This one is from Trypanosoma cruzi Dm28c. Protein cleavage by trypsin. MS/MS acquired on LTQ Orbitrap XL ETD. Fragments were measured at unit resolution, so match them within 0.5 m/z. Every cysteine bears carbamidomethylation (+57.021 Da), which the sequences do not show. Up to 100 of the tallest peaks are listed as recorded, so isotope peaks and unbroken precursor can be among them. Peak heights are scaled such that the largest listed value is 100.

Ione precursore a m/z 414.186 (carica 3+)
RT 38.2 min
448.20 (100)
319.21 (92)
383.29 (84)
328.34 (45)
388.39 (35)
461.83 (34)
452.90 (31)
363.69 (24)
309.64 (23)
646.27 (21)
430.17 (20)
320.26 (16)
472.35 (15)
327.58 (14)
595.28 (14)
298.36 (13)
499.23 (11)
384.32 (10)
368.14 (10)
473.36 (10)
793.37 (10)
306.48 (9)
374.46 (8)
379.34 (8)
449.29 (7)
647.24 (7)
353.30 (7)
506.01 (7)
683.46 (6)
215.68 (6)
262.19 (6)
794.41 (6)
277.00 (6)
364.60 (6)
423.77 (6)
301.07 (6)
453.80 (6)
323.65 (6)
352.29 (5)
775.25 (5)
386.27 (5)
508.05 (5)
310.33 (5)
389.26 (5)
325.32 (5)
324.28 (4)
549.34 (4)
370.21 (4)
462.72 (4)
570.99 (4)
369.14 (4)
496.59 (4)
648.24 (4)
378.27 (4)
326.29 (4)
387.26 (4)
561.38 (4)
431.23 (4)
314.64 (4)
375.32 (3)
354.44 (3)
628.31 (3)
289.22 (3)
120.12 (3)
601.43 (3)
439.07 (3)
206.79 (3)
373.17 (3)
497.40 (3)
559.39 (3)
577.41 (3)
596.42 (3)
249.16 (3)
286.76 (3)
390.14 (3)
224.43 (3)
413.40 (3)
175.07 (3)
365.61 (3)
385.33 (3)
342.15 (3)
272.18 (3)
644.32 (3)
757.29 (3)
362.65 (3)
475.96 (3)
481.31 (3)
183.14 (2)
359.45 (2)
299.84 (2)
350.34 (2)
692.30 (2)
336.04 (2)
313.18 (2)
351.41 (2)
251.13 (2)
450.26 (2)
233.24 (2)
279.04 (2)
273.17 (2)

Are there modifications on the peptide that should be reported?
No, none to report.

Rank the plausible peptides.
TEHMFFEGSR, high

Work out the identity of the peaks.
448.20,y4+
319.21,y3+
388.39,b6-H2O++
461.83,b7++
452.90,b7-H2O++
646.27,b5+
430.17,y4-H2O+
595.28,y5+
298.36,y5++
499.23,b4+
368.14,b3+
793.37,b6+
449.29,y4+ isotope
647.24,b5+ isotope
262.19,y2+
794.41,b6+ isotope
120.12,imm F
596.42,y5+ isotope
175.07,y1+